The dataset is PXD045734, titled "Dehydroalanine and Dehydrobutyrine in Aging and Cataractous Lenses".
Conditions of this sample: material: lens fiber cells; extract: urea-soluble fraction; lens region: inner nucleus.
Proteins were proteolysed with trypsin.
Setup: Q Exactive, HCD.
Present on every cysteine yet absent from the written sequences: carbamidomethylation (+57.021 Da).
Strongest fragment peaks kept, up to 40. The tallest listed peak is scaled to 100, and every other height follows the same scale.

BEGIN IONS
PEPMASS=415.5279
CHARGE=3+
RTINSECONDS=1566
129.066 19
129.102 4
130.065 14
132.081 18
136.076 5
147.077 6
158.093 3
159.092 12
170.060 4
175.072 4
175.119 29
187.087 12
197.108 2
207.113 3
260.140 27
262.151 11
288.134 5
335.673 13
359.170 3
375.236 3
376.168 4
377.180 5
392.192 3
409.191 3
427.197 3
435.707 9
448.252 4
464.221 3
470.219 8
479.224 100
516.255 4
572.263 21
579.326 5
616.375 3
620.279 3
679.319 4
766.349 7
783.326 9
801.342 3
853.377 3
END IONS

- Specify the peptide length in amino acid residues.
  It has 10 residues.

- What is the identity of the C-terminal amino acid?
  Arginine [R].

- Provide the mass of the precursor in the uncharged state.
  Taking the proton mass 1.00728 off the m/z and then multiplying by 3 gives 1243.562 Da.

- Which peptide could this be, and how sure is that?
  1. TWSSSYRSDR	0.99

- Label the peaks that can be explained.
  479.224: y(8)++
175.119: y(1)
260.140: a(2)
572.263: y(9)++
159.092: imm W
435.707: y(7)++
470.219: y(8)-H2O++
766.349: y(6)-NH3
147.077: int. SS-CO
136.076: imm Y
377.180: y(3)
288.134: b(2)
175.072: int. SS
679.319: y(5)-NH3
516.255: y(4)-NH3
427.197: y(7)-NH3++
158.093: y(1)-NH3
359.170: y(3)-H2O
853.377: y(7)-NH3
392.192: y(6)++

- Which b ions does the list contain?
  b2.

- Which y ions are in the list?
  y1, y3, y6, y7, y8 and y9.